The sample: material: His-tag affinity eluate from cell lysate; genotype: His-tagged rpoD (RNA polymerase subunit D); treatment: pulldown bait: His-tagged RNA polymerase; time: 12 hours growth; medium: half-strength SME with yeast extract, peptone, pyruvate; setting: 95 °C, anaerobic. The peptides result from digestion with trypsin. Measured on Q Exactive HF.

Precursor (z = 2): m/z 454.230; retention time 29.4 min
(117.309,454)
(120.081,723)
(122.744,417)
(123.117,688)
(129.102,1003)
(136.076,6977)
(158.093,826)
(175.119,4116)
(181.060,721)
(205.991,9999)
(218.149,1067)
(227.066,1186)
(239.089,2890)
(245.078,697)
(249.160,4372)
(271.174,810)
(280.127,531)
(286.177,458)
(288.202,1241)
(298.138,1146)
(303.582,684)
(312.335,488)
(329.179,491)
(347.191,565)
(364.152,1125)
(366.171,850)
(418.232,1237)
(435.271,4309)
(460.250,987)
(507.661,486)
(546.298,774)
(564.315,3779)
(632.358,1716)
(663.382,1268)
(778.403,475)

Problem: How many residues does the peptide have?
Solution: Length: 7 residues.

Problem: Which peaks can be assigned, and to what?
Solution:
- Imm-F, 120.081
- y1-NH3, 158.093
- y1, 175.119
- b2-H2O, 227.066
- b2, 245.078
- y2-NH3, 271.174
- y2, 288.202
- y3, 435.271
- y4-H2O, 546.298
- y4, 564.315
- y5, 663.382
- y6, 778.403

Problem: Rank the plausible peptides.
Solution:
#1 EDVEFLR | 0.99

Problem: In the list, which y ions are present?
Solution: y1, y2, y3, y4, y5 and y6.